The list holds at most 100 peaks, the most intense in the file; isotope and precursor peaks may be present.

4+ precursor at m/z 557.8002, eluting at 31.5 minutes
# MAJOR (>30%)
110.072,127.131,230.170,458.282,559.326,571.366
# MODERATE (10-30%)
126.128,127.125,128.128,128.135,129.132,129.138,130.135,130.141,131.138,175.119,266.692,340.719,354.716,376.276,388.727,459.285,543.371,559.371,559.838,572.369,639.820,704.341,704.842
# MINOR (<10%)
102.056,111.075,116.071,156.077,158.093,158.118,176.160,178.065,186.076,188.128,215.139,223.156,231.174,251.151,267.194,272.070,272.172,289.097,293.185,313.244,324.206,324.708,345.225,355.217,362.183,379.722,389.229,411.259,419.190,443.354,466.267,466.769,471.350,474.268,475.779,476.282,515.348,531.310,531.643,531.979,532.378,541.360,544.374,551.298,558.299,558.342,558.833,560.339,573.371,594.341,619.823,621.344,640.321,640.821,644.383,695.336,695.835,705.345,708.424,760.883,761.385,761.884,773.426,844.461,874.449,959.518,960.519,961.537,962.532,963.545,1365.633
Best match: (tmt)-K(succ)IHLEC(cam)QVDEDRK(tmt) (0.90)
Modifications: a TMT 6/10/11-plex tag on the N-terminus, succinylation on K1, carbamidomethylation on C6 and a TMT 6/10/11-plex tag on K13
Molecular formula: C89[13C]8H160N24[15N]2O31S
Cleavages seen: 10 of 12
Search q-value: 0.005
Species: Mus musculus
Residues the ladder does not order: C6-Q7, V8-D9
Assignments: 376.28 [y1], 532.38 [y2], 266.69 [y2(2+)], 324.21 [y3(2+)], 388.73 [y4(2+)], 639.82 [y8(2+)], 704.34 [y9(2+)], 760.88 [y10(2+)], 458.28 [b1], 571.37 [b2], 708.42 [b3], 354.72 [b3(2+)], 411.26 [b4(2+)], 475.78 [b5(2+)], 619.82 [b7(2+)], 515.35 [y2-NH3], 379.72 [y4-H2O(2+)], 874.45 [y5-NH3], 695.34 [y9-H2O(2+)], 543.37 [a2], 223.16 [int IH-CO], 251.15 [int IH], 289.10 [int C(cam)Q], 102.06 [imm E], 110.07 [imm H], 230.17 [intact tag], 126.13 [reporter ion], 127.13 [reporter ion], 127.13 [reporter ion], 128.13 [reporter ion], 128.14 [reporter ion], 129.13 [reporter ion], 129.14 [reporter ion], 130.14 [reporter ion], 130.14 [reporter ion], 131.14 [reporter ion], 111.08 [imm H+i], 231.17 [intact tag+i], 267.19 [y2(2+)+i], 324.71 [y3(2+)+i], 355.22 [b3(2+)+i], 389.23 [y4(2+)+i], 459.29 [b1+i], 476.28 [b5(2+)+i], 544.37 [a2+i], 572.37 [b2+i], 573.37 [b2+2i], 640.32 [y8(2+)+i], 640.82 [y8(2+)+2i], 695.84 [y9-H2O(2+)+i], 704.84 [y9(2+)+i], 705.35 [y9(2+)+2i], 761.39 [y10(2+)+i], 761.88 [y10(2+)+2i]

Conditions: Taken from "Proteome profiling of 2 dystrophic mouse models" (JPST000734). The sample was sourced from Mus musculus. Recorded for this sample: strain: C57BL/6 background; material: tibialis anterior muscle; health: mixed: healthy and Duchenne muscular dystrophy models; time: 16 weeks of age; multiplexed genotypes: wild type, mdx, mdx52 (3 mice each); fraction: IEF fraction 48. The peptides come from proteins digested with trypsin. These are HCD spectra acquired on Q Exactive.